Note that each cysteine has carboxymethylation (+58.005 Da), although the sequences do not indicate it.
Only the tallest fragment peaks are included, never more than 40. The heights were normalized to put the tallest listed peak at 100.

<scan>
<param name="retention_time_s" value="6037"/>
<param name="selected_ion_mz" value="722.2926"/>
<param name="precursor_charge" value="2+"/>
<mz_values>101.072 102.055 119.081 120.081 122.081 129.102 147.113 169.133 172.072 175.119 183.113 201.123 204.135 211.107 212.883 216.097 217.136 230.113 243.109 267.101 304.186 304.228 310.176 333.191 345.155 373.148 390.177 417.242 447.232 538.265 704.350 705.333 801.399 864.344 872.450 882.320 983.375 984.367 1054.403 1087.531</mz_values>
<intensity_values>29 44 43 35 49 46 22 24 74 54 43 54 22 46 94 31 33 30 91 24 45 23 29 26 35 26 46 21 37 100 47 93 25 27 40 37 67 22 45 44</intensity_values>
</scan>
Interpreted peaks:
- 120.081: Imm-F
- 172.072: b2
- 175.119: y1
- 230.113: ATG internal
- 243.109: b3
- 373.148: b4-NH3
- 390.177: b4
- 882.320: y8
- 983.375: y9
- 1054.403: y10
Candidate: GNAFATGSDDATCR
Conf.: 90%
Modified residues: only the fixed ones | Calculated monoisotopic mass: 1442.5732 Da | Mass error: -1.8 ppm | Intensity explained: 29% | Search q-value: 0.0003 | Observed mass: 1442.571 Da

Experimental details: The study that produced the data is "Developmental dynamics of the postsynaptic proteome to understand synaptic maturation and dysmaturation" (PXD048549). The study covers Callithrix jacchus and Mus musculus. Digestion: trypsin. Instrument: Q Exactive HF-X (fragmentation by HCD).